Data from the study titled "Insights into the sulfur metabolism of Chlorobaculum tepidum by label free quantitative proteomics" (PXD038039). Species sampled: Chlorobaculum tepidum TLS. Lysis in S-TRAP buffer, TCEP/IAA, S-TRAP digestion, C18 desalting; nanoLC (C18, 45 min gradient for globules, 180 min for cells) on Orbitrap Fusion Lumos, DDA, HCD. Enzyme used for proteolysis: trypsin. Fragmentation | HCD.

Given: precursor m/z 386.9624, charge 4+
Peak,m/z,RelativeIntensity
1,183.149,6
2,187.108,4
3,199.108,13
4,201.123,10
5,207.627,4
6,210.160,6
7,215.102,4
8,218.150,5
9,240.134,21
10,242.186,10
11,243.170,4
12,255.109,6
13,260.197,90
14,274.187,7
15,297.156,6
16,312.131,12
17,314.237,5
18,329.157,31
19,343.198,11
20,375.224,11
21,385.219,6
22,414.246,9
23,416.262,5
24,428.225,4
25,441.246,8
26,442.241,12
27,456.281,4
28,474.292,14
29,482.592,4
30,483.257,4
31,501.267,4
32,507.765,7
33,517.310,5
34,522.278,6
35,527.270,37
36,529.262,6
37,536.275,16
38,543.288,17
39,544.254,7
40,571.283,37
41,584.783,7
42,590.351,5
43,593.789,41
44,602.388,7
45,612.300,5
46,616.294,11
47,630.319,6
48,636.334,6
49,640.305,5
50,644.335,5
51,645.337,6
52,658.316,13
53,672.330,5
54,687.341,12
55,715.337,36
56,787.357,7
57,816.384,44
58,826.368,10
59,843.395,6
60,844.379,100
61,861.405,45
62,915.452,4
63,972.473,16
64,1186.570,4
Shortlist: {"VGDRIESGEKVDIK": "90%"}
Mods: none
Precursor error: -0.1 ppm
Explained intensity: 30%
Taxon: Chlorobaculum tepidum
Order not shown by the fragments: G2-R4, I5-E9, I13-K14
Peaks accounted for: 242.186 y2-H2O; 243.170 y2-NH3; 260.197 y2; 329.157 internal-GDR; 343.198 internal-KVD; 375.224 y3; 385.219 internal-DRI; 428.225 b4; 442.241 internal-GDRI; 456.281 y4-H2O; 474.292 y4; 482.592 y13 3+; 527.270 b10-H2O 2+; 536.275 b10 2+; 602.388 y5